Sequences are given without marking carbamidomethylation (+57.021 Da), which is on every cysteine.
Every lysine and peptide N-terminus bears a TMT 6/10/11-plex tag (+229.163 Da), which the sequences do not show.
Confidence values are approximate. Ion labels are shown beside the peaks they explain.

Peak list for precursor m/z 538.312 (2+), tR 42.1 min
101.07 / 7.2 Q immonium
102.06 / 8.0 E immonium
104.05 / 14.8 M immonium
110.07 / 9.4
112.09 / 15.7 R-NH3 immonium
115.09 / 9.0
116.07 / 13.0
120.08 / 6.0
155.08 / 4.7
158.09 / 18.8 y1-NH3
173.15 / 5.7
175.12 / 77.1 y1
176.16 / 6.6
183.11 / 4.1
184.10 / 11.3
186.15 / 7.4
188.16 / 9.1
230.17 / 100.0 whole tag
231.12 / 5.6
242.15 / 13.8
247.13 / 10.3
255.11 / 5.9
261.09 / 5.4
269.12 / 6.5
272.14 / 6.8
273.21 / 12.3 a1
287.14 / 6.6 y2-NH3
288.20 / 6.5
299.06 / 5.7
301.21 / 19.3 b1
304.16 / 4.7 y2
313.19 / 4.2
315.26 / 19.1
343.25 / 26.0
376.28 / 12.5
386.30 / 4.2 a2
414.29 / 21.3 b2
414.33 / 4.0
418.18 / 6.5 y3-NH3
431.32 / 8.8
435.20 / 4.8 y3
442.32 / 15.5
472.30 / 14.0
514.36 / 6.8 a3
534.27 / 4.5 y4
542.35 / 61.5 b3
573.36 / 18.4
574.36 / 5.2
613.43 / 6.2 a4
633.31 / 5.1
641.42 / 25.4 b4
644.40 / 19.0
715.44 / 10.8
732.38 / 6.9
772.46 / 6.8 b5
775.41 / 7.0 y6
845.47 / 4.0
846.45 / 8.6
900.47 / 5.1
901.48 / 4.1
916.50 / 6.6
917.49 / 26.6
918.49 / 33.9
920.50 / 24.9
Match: ALQVMER
Certainty: 99%
Calculated monoisotopic mass: 1074.6059 Da
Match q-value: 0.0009
Source protein: Small ribosomal subunit protein mS27 (Mrps27, Q8BK72)
Organism: Mus musculus
Neutral mass: 1074.609 Da
Residues the ladder does not order: none
Likely co-fragmented peptide: LVMAAANR (2+), giving b2 442.32, b3 573.36, y6 633.31, b4 644.40, b5 715.44, y7 732.38

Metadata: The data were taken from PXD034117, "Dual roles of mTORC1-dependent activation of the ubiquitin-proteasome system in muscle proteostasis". organism=Mus musculus. The sample: material: skeletal muscle. Peptides were produced with trypsin as the protease. The measurements were made on Q Exactive HF.